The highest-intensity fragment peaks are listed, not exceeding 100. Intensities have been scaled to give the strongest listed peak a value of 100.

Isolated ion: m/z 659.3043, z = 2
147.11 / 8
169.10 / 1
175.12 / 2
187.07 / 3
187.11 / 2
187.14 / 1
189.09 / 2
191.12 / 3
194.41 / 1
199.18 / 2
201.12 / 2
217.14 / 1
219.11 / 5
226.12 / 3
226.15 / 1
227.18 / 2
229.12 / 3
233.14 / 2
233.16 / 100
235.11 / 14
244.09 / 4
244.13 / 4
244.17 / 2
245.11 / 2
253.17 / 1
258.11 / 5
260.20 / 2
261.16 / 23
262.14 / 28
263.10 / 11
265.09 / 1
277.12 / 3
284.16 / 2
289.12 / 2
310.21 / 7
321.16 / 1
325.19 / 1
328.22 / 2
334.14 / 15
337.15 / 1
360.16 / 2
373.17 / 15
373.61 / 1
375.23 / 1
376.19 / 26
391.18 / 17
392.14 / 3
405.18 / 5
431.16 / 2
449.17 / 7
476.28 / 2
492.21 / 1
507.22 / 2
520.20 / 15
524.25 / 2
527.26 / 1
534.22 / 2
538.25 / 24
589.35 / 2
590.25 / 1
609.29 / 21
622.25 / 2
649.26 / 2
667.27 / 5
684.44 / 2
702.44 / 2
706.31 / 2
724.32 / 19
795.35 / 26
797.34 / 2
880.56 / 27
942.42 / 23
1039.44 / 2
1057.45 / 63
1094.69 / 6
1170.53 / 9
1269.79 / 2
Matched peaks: y1 +K 147.11; y2 +D 262.14; y3 +E 391.18; y4 +F 538.25; y5 +A 609.29; y6 +D 724.32; y7 +A 795.35; y8 +F 942.42; y9 +D 1057.45; y10 +L 1170.53; b2 +FL 261.16; b3 +D 376.19; y2-H2O 244.13; y2-NH3 245.11; y3-H2O 373.17; y6-H2O 706.31; y9-H2O 1039.44; a2 233.16; internal AD 187.07; internal FA-CO 191.12; internal LD-CO 201.12; internal FA 219.11; internal LD 229.12; internal DF-CO 235.11; internal ADA 258.11; internal DF 263.10; internal FE 277.12; internal DFA 334.14; internal FED 392.14; internal FADA 405.18; internal DFAD 449.17
Possible peptides: {"FLDFADAFEDK": "confident"}
Modifications: none
Formula: C62H84N12O20
Theoretical neutral mass: 1316.5925 Da
Share of listed intensity explained: 79%
Bonds covered: 10 of 10
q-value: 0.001
Neutral mass: 1316.594 Da

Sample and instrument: The sample: organism: Methanomassiliicoccus luminyensis; strain: DSM 25720; material: cells; extract: whole cell extract; time: 10 days growth. The enzyme used for digestion was trypsin. Peptides were fragmented with HCD and the spectra were recorded on Q Exactive.